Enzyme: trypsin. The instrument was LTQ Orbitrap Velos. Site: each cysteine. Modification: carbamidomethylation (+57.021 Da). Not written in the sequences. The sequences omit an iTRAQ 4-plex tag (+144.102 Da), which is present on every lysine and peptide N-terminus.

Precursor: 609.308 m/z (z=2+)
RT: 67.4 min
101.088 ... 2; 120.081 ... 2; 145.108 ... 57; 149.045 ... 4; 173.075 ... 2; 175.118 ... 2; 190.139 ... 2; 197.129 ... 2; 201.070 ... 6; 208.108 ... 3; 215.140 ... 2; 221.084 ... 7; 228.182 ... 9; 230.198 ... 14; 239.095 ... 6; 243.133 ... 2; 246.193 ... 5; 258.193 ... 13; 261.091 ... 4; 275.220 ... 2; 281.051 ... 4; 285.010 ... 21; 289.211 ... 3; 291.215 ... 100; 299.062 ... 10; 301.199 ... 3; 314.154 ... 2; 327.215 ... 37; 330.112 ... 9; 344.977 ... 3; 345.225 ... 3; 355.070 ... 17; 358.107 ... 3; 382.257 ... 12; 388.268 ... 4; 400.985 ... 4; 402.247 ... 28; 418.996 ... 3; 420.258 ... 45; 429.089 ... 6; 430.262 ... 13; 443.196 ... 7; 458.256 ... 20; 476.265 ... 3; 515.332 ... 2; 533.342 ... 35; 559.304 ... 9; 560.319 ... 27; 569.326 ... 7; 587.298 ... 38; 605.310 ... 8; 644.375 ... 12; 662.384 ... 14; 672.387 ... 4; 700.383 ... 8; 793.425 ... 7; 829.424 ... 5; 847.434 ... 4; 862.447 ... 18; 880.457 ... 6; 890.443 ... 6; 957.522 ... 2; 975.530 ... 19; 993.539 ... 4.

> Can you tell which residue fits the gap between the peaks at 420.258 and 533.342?
Delta = 113.084; match: leucine or isoleucine (L/I) (residue mass 113.084).

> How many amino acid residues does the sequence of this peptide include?
Residue count: 7.

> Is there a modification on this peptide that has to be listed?
Yes, as follows: phosphorylation on S2.

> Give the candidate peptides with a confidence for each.
LS[Phospho]MEIEK
Conf.: confident
Other contenders: -

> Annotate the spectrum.
291.215 [y1], 420.258 [y2], 533.342 [y3], 662.384 [y4], 793.425 [y5], 258.193 [b1], 402.247 [y2-18], 515.332 [y3-18], 644.375 [y4-18], 862.447 [y6-98], 327.215 [b2-98], 458.256 [b3-98], 587.298 [b4-98], 700.383 [b5-98], 829.424 [b6-98], 230.198 [a1], 560.319 [p-98^2], 215.140 [internal-EI-28], 243.133 [internal-EI], 261.091 [internal-ME], 145.108 [whole tag]

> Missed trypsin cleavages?
Missed cleavages: none.

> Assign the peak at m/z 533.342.
That's y3 at m/z 533.342, in other words the last 3 residues (IEK), charge 1+.

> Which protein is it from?
Merlin (NF2, P35240), residues 517 to 523.

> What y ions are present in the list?
y1, y2, y3, y4 and y5.